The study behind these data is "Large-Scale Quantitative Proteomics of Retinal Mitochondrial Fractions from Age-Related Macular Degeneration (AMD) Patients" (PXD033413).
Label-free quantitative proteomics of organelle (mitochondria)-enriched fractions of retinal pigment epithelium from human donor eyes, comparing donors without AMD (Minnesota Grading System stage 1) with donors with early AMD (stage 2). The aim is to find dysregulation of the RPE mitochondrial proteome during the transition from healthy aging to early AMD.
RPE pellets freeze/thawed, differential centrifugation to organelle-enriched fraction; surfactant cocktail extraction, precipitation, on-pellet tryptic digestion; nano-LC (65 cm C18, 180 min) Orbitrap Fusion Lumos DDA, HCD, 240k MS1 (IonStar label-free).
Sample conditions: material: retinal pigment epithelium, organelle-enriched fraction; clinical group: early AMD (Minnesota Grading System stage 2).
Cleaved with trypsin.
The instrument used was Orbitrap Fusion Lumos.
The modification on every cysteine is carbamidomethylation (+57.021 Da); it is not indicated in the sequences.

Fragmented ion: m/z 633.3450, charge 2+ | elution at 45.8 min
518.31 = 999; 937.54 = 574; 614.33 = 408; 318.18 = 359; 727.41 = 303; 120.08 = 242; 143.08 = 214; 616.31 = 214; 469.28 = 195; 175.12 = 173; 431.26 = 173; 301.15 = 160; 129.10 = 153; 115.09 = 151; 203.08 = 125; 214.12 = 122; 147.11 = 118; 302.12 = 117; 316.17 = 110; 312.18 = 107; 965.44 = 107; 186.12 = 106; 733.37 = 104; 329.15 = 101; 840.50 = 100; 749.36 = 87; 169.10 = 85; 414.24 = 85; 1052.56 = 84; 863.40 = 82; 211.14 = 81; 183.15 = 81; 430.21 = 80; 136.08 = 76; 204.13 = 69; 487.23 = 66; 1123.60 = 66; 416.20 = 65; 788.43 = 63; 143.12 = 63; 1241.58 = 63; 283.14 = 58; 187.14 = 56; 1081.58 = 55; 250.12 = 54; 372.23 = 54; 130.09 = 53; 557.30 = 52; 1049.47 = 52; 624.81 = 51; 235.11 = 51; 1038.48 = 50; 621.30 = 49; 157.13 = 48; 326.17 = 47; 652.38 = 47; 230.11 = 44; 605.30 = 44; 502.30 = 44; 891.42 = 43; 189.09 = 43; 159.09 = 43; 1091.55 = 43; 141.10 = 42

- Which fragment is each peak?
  {"a2": 115.09, "y1-H2O": 129.10, "y1-NH3": 130.09, "b2": 143.08, "y1": 147.11, "a3": 186.12, "b3": 214.12, "int. QGP": 283.14, "a4": 301.15, "int. DPL": 326.17, "b4": 329.15, "y4": 372.23, "y10^2+": 469.28, "y6": 557.30, "y7": 614.33, "y8": 727.41, "y9": 840.50, "y10": 937.54, "y11": 1052.56, "y12": 1123.60}

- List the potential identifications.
  AAADPLLGGQGPAK (prob. 0.99)

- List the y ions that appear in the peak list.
  y1, y4, y6, y7, y8, y9, y10, y11 and y12.